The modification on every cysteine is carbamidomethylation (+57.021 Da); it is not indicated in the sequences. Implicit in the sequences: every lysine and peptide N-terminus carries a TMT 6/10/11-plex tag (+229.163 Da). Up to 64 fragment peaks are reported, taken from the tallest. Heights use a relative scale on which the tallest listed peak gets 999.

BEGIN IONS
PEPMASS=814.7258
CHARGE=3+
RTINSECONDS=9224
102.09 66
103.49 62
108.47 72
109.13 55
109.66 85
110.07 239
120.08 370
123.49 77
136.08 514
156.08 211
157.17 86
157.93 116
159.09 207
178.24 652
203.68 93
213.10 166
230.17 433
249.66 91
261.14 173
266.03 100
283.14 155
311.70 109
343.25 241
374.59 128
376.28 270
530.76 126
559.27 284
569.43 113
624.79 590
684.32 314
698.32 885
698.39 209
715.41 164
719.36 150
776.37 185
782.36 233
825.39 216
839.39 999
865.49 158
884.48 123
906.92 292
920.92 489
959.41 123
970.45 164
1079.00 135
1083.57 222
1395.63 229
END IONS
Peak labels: y2 +IE (261.14); b5 (719.36); b6 +G (776.37); b8^2 +HF (530.76); b9^2 +G (559.27); b10^2 +M (624.79); b11 +F (1395.63); b11^2 (698.32); b13^2 +PA (782.36); b14^2 +N (839.39); b15^2 +Y (920.92); b16^2 +V (970.45); y14-17^2 (825.39); int PAN (283.14); imm. H (110.07); imm. F (120.08); imm. Y (136.08); cleaved tag (230.17)
Candidate: GYGPDGHFGMFPANYVELIE
Confidence in the match: 99%
Also possible: none
Mods: only the fixed ones
Formula: C111[13C]4H161N24[15N]O32S
Theoretical neutral mass: 2441.1565 Da
Matched intensity: 58%
Bond coverage: 11 of 19
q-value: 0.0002
Neutral mass: 2441.156 Da
Stretches of unproven order: G1-D5, H7-F8, P12-A13, E17-L18, I19-E20

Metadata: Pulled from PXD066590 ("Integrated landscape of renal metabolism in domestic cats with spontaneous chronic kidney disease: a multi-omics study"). Biological source: Felis catus. Experimental condition: material: kidney medulla. The protease used was trypsin. The mass spectrometer was Orbitrap Fusion Lumos.